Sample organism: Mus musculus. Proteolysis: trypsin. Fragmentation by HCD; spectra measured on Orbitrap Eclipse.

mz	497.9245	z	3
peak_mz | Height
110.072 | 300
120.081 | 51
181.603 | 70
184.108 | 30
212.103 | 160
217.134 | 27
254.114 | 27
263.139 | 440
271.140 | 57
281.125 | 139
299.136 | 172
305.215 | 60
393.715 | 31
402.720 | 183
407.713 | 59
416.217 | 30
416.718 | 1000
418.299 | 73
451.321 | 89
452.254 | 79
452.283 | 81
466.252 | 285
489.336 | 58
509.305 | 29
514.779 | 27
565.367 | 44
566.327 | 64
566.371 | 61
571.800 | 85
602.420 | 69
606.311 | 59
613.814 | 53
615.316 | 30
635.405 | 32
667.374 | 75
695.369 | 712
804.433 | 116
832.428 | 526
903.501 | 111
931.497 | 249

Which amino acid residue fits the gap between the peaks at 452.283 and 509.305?
The gap amounts to 57.022; the matching residue is glycine (G) at residue mass 57.021.

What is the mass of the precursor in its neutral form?
A neutral mass of 1490.752 Da follows from (m/z − 1.00728) × 3.

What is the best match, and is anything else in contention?
(tmtpro)-FGGEHVPNSPF
ID confidence: almost certain

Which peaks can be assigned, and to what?
416.718 [b5++] | 695.369 [b4] | 832.428 [b5] | 263.139 [y2] | 110.072 [immonium H] | 466.252 [b6++] | 931.497 [b6] | 299.136 [internal-PNS] | 212.103 [internal-PN] | 281.125 [internal-PNS-H2O] | 804.433 [a5] | 903.501 [a6] | 571.800 [b8++] | 452.283 [b1] | 667.374 [a4] | 566.327 [b3] | 305.215 [cleaved tag] | 606.311 [b9-H2O++] | 407.713 [b5-H2O++] | 120.081 [immonium F] | 615.316 [b9++] | 184.108 [internal-PN-CO] | 509.305 [b2] | 514.779 [b7++]